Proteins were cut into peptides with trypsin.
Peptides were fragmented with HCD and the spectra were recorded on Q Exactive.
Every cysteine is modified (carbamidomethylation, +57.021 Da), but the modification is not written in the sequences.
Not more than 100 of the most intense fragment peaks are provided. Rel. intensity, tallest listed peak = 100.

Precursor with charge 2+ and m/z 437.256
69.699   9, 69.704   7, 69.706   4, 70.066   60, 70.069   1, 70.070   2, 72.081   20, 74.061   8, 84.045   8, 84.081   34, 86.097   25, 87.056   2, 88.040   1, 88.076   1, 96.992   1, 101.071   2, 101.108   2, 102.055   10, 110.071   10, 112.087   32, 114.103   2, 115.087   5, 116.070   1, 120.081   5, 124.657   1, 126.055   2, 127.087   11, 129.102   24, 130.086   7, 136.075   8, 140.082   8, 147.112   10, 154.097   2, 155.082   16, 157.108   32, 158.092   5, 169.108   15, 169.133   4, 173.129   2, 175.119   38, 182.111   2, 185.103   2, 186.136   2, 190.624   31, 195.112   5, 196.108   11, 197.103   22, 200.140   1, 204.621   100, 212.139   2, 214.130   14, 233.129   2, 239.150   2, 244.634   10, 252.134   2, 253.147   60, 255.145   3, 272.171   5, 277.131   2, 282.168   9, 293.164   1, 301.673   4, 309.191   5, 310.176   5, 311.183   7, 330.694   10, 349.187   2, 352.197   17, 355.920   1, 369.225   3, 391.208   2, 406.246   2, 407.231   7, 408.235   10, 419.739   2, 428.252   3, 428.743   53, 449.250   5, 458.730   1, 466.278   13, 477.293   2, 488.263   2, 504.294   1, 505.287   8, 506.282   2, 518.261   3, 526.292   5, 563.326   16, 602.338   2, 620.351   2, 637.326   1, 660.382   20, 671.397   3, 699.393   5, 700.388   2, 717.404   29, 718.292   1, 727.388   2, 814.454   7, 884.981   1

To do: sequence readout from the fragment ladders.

For the precursor at m/z 437.256 in charge state 2+, the neutral mass is 872.497 Da.

y-ion ladder, read starting at the C-terminus, from H2O plus a proton (19.018):
y1 175.119: +156.101 = R
y2 272.171: +97.052 = P
y3 369.225: +97.054 = P
y4 466.278: +97.053 = P
y5 563.326: +97.048 = P
y6 660.382: +97.056 = P
y7 717.404: +57.022 = G
Gap from the last y ion to MH+: 156.10 = R

b ladder (N-terminus first), start = proton (1.007):
b2 214.130: +213.123 = a mass that would fit G + R, or N + V
b3 311.183: +97.053 = P
b4 408.235: +97.052 = P
b5 505.287: +97.052 = P
b6 602.338: +97.051 = P
b7 699.393: +97.055 = P
Between the last b ion and the whole peptide (MH+ - H2O): 156.10 = R

RGPPPPPR is the matched peptide, and its calculated mass is 872.498 Da.

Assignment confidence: 0.99
Matched peaks: 70.066 -> immonium P; 112.087 -> immonium R-NH3; 127.087 -> internal GP-CO; 155.082 -> internal GP; 157.108 -> y1-H2O+; 158.092 -> y1-NH3+; 175.119 -> y1+; 186.136 -> a2+; 195.112 -> internal PP; 196.108 -> b4-NH3++; 197.103 -> b2-NH3+; 204.621 -> b4++; 214.130 -> b2+; 244.634 -> b5-NH3++; 252.134 -> internal GPP; 253.147 -> b5++; 255.145 -> y2-NH3+; 272.171 -> y2+; 282.168 -> y5++; 293.164 -> b6-NH3++; 301.673 -> b6++; 311.183 -> b3+; 330.694 -> y6++; 349.187 -> internal GPPP; 352.197 -> y3-NH3+; 369.225 -> y3+; 391.208 -> b4-NH3+; 408.235 -> b4+; 428.252 -> precursor-H2O++; 428.743 -> precursor-NH3++; 449.250 -> y4-NH3+; 466.278 -> y4+; 477.293 -> a5+; 488.263 -> b5-NH3+; 505.287 -> b5+; 563.326 -> y5+; 602.338 -> b6+; 660.382 -> y6+; 671.397 -> a7+; 699.393 -> b7+; 717.404 -> y7+